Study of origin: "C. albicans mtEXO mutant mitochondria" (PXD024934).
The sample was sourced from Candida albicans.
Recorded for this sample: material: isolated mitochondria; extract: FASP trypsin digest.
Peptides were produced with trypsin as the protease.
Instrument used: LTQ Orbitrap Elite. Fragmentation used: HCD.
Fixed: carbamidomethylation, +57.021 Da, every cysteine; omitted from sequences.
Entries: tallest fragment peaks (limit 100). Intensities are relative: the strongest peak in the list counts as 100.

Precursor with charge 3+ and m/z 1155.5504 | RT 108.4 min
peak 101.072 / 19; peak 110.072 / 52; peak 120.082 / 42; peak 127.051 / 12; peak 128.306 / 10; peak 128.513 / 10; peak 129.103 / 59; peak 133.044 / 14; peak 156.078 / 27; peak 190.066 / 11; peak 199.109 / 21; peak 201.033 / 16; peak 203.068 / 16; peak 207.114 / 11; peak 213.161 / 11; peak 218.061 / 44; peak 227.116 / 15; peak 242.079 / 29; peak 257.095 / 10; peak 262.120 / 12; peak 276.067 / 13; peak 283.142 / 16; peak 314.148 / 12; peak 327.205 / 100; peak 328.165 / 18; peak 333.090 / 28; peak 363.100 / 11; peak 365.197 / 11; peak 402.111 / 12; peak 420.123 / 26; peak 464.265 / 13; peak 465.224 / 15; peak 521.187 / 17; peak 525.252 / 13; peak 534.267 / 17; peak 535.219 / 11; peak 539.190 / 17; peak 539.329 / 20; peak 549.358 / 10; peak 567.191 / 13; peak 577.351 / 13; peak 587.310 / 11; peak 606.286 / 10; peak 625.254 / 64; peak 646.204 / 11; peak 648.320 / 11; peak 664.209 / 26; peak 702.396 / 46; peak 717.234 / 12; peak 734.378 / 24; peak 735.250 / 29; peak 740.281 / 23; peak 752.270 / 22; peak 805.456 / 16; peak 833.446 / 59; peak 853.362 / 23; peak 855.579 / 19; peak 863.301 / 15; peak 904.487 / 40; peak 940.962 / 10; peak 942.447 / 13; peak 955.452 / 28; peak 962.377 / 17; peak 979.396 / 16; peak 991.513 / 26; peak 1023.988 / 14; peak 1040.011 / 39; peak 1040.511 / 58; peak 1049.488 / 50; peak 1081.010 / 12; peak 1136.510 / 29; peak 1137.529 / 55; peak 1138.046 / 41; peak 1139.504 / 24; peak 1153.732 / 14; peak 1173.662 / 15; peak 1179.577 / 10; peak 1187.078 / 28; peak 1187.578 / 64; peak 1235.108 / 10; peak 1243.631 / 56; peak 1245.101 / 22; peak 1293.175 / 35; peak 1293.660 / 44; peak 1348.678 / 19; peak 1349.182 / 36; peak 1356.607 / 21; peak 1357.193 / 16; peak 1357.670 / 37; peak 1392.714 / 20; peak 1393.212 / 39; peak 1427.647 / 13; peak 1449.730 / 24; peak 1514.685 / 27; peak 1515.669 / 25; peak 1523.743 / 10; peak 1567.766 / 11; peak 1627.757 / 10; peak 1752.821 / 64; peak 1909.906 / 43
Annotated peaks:
imm(Q) 101.072
imm(H) 110.072
imm(F) 120.082
imm(C(cam)) 133.044
y(1) 156.078
a(2) 190.066
DS internal 203.068
VI internal 213.161
b(2) 218.061
y(2) 227.116
FN internal 262.120
CD internal 276.067
PGQ internal 283.142
NAQ internal 314.148
VLN internal 327.205
y(3) 328.165
b(3) 333.090
CDS internal 363.100
LNH internal 365.197
b(4)-H2O 402.111
b(4) 420.123
VLNH internal 464.265
y(4) 465.224
y(9)^2 525.252
b(5) 567.191
y(5) 625.254
b(6)-NH3 664.209
b(7)-NH3 735.250
y(6) 740.281
b(7) 752.270
y(7) 853.362
b(8)-NH3 863.301
y(18)^2 955.452
b(9)-NH3 962.377
b(9) 979.396
y(19)^2 1023.988
y(9) 1049.488
y(20)^2 1081.010
y(10) 1136.510
y(21)^2 1137.529
y(22)^2 1187.078
y(22)^2 M+1 1187.578
y(23)-NH3^2 1235.108
y(23)^2 1243.631
y(24)^2 1293.175
y(25)-NH3^2 1348.678
y(25)-NH3^2 M+1 1349.182
y(12) 1356.607
y(25)^2 1357.193
y(26)^2 1392.714
y(26)^2 M+1 1393.212
y(13) 1427.647
y(27)^2 1449.730
y(14) 1514.685
y(15) 1627.757
y(18) 1909.906
First choice: GCDSFNAQVIVLNHPGQISAGYSPVLDCHTAH 99%
PTMs: only the fixed ones | Monoisotopic mass: 3463.6038 Da | Mass error: +7.4 ppm | Explained intensity: 59% | From protein: Elongation factor 1-alpha 1 (TEF1, P0CY35) | Location: 334-365 | Observed mass: 3463.629 Da